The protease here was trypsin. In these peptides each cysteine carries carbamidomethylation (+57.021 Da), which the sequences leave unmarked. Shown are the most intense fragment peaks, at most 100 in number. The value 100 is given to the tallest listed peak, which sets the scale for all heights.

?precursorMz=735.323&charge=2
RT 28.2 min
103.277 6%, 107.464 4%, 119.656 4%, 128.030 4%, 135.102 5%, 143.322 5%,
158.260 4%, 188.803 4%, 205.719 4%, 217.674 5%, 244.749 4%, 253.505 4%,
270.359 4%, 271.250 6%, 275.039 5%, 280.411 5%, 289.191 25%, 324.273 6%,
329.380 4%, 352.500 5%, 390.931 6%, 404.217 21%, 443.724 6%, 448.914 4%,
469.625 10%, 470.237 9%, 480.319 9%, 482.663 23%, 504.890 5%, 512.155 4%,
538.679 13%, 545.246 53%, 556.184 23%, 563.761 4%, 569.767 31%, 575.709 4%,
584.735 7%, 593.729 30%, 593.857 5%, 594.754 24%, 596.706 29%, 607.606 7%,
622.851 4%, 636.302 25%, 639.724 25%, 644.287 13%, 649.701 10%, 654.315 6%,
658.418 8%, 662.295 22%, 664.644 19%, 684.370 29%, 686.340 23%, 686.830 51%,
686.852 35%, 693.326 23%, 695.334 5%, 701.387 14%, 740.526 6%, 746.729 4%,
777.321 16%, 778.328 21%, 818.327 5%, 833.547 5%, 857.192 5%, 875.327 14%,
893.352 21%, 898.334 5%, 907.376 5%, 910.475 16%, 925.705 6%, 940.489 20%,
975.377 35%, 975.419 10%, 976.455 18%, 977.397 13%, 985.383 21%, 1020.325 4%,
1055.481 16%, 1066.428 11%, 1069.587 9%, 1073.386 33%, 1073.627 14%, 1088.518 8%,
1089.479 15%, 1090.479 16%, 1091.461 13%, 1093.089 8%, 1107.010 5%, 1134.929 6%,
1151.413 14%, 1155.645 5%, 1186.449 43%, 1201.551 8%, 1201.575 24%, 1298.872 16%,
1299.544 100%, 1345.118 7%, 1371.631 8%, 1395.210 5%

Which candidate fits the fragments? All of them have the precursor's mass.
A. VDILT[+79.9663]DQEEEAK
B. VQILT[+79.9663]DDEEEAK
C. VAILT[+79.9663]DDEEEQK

C. The b and y ions that match come to 0 for A, 0 for B and 9 for C.

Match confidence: very high, 99%
Assigned peaks: 1299.544 [y10], 1186.449 [y9], 975.377 [y8-H3PO4], 1073.386 [y8], 593.729 [y9(2+)], 693.326 [b6], 686.340 [precursor-H3PO4(2+)], 662.295 [y5], 404.217 [y3], 777.321 [y6], 875.327 [y7-NH3], 644.287 [y5-H2O], 1066.428 [b9], 480.319 [b5-H3PO4], 1201.551 [y10-H3PO4], 584.735 [y9-H2O(2+)]